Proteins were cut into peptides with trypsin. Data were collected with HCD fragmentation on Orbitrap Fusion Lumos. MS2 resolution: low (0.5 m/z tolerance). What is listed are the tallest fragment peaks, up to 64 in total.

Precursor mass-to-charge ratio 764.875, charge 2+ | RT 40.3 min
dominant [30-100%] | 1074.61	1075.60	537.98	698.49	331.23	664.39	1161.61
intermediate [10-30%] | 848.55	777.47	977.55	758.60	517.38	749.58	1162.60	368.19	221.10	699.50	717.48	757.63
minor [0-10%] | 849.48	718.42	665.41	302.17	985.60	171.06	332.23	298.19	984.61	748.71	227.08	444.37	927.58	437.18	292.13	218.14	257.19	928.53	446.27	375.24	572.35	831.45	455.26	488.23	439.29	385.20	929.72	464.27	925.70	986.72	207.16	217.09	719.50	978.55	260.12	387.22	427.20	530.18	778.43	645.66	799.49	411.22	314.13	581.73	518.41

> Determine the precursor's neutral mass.
Computed: 1527.735 Da. Method: (m/z − 1.00728) × 2.

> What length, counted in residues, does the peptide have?
Peptide length = 14 residues.

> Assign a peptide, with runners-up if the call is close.
YGFSPEALFADGVR (almost certain, 99%)

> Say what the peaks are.
b2 at 221.10 | y2-NH3 at 257.19 | y3-NH3 at 314.13 | y3 at 331.23 | b3 at 368.19 | a4 at 427.20 | b4-H2O at 437.18 | y4 at 446.27 | b4 at 455.26 | y5 at 517.38 | y5 M+1 at 518.41 | y10++ at 537.98 | y6 at 664.39 | y6 M+1 at 665.41 | y7 at 777.47 | y7 M+1 at 778.43 | y8-NH3 at 831.45 | y8 at 848.55 | y8 M+1 at 849.48 | y9 at 977.55 | y9 M+1 at 978.55 | a9 at 984.61 | y10 at 1074.61 | y10 M+1 at 1075.60 | y11 at 1161.61 | y11 M+1 at 1162.60